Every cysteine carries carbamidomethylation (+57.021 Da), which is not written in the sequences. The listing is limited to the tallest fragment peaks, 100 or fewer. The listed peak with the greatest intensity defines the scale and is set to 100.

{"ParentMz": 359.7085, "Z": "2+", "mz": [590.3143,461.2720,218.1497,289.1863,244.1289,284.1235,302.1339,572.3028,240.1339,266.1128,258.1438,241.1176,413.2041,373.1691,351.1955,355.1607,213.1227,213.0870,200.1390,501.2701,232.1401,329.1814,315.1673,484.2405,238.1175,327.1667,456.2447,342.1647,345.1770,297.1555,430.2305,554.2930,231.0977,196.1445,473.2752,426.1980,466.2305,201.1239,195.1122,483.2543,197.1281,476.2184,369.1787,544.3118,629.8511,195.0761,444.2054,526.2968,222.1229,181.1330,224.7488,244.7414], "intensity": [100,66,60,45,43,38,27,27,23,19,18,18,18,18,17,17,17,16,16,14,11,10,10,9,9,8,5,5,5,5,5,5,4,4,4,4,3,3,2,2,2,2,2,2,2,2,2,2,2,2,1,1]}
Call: KAETAAK, 98%
Modifications: none | Precursor error: +0.5 ppm | Cleavages seen: 6 of 6 | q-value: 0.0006 | Precursor neutral mass: 717.402 Da | Termini: one end was not made by the enzyme
Fragment annotation:
  218.1497 y2
  289.1863 y3
  590.3143 y6
  200.1390 b2
  329.1814 b3
  430.2305 b4
  501.2701 b5
  572.3028 b6
  201.1239 y2-NH3
  413.2041 b4-NH3
  483.2543 b5-H2O
  484.2405 b5-NH3
  554.2930 b6-H2O
  544.3118 a6
  351.1955 precursor-NH3 2+
  213.0870 int. ET-H2O
  231.0977 int. ET
  244.1289 int. TAA
  284.1235 int. AET-H2O
  302.1339 int. AET
  373.1691 int. AETA

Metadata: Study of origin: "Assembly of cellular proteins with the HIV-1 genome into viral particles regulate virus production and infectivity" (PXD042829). Sample species: Homo sapiens. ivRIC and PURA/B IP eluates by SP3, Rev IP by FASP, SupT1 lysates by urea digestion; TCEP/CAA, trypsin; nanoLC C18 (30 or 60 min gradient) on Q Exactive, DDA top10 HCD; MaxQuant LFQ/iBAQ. Recorded for this sample: strain: SupT1; material: virion RNA interactome capture eluate (oligo(dT) capture of purified viral particles). enzyme=trypsin. Instrument: Q Exactive. Where isotope peaks gave a fragment's charge, it was converted to its singly charged m/z.